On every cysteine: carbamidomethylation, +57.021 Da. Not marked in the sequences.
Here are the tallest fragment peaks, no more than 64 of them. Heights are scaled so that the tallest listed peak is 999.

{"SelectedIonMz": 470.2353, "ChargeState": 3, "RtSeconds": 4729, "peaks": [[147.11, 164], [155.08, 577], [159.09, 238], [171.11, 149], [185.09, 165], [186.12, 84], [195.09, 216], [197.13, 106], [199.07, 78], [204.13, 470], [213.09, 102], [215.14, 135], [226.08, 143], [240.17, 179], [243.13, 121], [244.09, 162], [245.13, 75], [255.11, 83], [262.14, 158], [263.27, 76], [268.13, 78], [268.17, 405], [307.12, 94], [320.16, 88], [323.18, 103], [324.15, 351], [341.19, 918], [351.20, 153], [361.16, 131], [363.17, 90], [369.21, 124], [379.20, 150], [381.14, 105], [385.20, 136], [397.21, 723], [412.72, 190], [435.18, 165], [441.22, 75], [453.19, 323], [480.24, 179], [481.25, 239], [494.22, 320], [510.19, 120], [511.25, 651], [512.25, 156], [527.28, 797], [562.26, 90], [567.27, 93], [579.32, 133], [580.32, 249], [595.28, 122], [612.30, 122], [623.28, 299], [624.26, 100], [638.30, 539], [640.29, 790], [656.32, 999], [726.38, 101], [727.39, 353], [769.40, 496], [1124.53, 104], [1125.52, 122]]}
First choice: PGIENELEWHGK
ID confidence: very strong, 99%
Close rivals: none
Elemental formula: C63H93N17O20
Bond coverage: 10 of 11
Protein match: transketolase (RvY_05085-1, A0A1D1V0K1)
Protein's organism: Ramazzottius varieornatus
Measured neutral mass: 1407.684 Da
Peptide ends: one end was not made by the enzyme
Annotation:
147.11: y1
155.08: b2
159.09: imm. W
171.11: internal GI
186.12: y2-H2O
195.09: internal HG
204.13: y2
215.14: internal IE-CO
226.08: internal EN-H2O
240.17: a3
243.13: internal IE
244.09: internal EN
268.17: b3
323.18: y3-H2O
324.15: internal WH
341.19: y3
369.21: a4
379.20: b4-H2O
385.20: y6++
397.21: b4
435.18: internal EWH-H2O
441.22: y7-NH3++
453.19: internal EWH
494.22: b5-NH3
511.25: b5
527.28: y4
562.26: y9-H2O++
612.30: a6
638.30: y5-H2O
640.29: b6
656.32: y5
769.40: y6

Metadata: The study's record names Ramazzottius varieornatus and Hypsibius exemplaris. Digestion protease: trypsin. The peptide ions were fragmented by HCD; the mass spectrometer was Orbitrap Exploris 480.